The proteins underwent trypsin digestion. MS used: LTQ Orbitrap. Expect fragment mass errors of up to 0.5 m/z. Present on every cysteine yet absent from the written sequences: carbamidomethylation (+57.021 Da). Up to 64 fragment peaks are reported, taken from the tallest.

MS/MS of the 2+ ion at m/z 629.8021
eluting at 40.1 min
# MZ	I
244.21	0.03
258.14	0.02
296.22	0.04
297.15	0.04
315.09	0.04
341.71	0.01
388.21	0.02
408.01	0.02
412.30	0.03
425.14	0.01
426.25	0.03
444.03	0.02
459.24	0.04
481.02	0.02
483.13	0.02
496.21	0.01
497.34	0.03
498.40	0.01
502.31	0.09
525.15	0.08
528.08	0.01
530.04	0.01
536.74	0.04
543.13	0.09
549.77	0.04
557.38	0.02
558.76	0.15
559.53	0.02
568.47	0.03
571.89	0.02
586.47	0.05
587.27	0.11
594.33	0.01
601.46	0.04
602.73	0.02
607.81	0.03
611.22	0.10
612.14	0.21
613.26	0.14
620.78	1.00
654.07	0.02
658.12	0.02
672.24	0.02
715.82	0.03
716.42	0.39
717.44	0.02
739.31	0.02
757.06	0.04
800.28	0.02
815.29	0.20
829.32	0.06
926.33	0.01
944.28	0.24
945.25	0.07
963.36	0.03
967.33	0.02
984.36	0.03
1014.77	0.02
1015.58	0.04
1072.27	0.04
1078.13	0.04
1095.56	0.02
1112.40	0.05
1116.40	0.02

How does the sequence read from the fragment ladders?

The precursor has m/z 629.8021 and charge 2+, which gives a neutral mass of 1257.590 Da.

y series, read from the C-terminus, starting from water plus a proton (19.018):
y2 296.22: +277.20 = a gap consistent with N + Y
y3 459.24: +163.02 = Y
y4 587.27: +128.03 = K/Q
y5 716.42: +129.15 = E
y6 829.32: +112.90 = L/I
y7 944.28: +114.96 = D
y8 1015.58: +71.30 = A
y9 1116.40: +100.82 = T
Last y -> MH+ (whole peptide): 142.20 = a gap consistent with A + A

b series, N-terminal residue first, counted from a proton (1.007):
b 244.21: +243.20 = a gap consistent with D + K/Q, or E + N, or G + W, or R + S
b 315.09: +70.88 = A
b 543.13: +228.04 = a gap consistent with D + L/I, or E + V, or M + P, or N + N
b 672.24: +129.11 = E
b 800.28: +128.04 = K/Q
b 963.36: +163.08 = Y
From the last b ion up to MH+ less water: 277.23 = a gap consistent with N + Y

From these steps alone: {142.20}TADLE(K/Q)Y{277.20}. Each L may be isoleucine.

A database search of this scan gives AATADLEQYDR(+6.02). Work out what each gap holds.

AA weighs 142.074, for the gap of 142.20.
DR(+6.02) weighs 277.148, for the gap of 277.20.
Total: 1257.593 Da calculated, 1257.590 Da from the precursor.

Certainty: 99%
Identified fragments:
- precursor-H2O++, 620.78
- y5, 716.42
- y7, 944.28
- y9++, 558.76
- y4, 587.27
- b6, 543.13
- b6-H2O, 525.15
- y6, 829.32
- b4, 315.09
- y3, 459.24
- y8, 1015.58
- y2, 296.22
- b9, 963.36
- b3, 244.21
- b7, 672.24
- b8, 800.28
- y9, 1116.40
- y5 isotope, 717.44